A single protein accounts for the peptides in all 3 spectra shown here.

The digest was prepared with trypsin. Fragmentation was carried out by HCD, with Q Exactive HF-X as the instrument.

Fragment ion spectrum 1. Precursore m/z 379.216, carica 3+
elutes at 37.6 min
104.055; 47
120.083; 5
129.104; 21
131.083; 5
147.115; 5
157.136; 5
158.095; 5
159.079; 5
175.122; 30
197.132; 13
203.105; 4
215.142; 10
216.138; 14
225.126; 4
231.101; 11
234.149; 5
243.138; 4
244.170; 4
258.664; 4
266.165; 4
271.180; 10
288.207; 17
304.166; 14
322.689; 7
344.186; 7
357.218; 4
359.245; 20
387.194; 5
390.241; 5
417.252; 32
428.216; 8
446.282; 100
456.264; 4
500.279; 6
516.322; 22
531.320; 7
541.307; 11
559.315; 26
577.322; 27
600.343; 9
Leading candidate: SKTEIMSALR (confidence 0.99)
What each peak is: 175.12: y1 +R, 288.21: y2 +L, 359.25: y3 +A, 446.28: y4 +S, 577.32: y5 +M, 216.14: b2 +SK, 559.32: b5 +TEI, 158.10: y1-NH3, 271.18: y2-NH3, 428.22: b4-H2O, 541.31: b5-H2O, 531.32: a5, 344.19: internal-TEI, 104.06: immonium M

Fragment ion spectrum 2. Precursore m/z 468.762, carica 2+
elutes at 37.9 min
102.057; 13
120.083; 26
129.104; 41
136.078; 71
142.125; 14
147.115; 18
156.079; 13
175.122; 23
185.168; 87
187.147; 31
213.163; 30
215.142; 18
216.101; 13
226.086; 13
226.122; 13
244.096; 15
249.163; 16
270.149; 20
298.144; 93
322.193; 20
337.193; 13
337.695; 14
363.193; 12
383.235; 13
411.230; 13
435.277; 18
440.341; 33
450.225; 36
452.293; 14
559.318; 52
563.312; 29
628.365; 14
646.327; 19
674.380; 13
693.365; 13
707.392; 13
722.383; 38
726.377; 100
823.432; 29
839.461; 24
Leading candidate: ITYPDSIK (confidence 0.99)
What each peak is: 147.12: y1 +K, 559.32: y5, 722.38: y6 +Y, 823.43: y7 +T, 215.14: b2 +IT, 129.10: y1-H2O, 187.15: a2, 136.08: immonium Y

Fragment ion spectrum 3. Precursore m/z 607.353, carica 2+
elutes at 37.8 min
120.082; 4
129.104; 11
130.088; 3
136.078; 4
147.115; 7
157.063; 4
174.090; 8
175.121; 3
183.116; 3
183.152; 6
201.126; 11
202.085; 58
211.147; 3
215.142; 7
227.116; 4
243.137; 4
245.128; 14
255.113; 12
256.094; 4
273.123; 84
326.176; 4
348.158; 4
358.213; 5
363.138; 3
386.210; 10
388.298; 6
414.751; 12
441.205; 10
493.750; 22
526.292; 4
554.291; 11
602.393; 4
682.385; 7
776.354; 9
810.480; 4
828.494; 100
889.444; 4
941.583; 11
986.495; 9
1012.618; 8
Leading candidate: NSAIPEVDLKK (confidence 0.99)
What each peak is: 147.12: y1 +K, 388.30: y3 +LK, 602.39: y5 +VD, 828.49: y7 +PE, 414.75: y7²⁺, 941.58: y8 +I, 1012.62: y9 +A, 202.09: b2 +NS, 273.12: b3 +A, 386.21: b4 +I, 129.10: y1-H2O, 130.09: y1-NH3, 810.48: y7-H2O, 255.11: b3-H2O, 256.09: b3-NH3, 174.09: a2, 245.13: a3, 358.21: a4, 183.15: internal-IP-CO, 211.15: internal-IP, 326.18: internal-PEV, 441.21: internal-PEVD, 554.29: internal-PEVDL, 682.39: internal-PEVDLK

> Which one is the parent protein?
2,3,4,5-tetrahydropyridine-2,6-dicarboxylate N-acetyltransferase (dapD, A0A1D2KYQ9, Brochothrix thermosphacta).

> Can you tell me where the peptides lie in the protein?
ITYPDSIK (33-40), NSAIPEVDLKK (79-89), SKTEIMSALR (225-234).

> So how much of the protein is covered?
The peptides include 29 of the 236 residues of the protein (12%).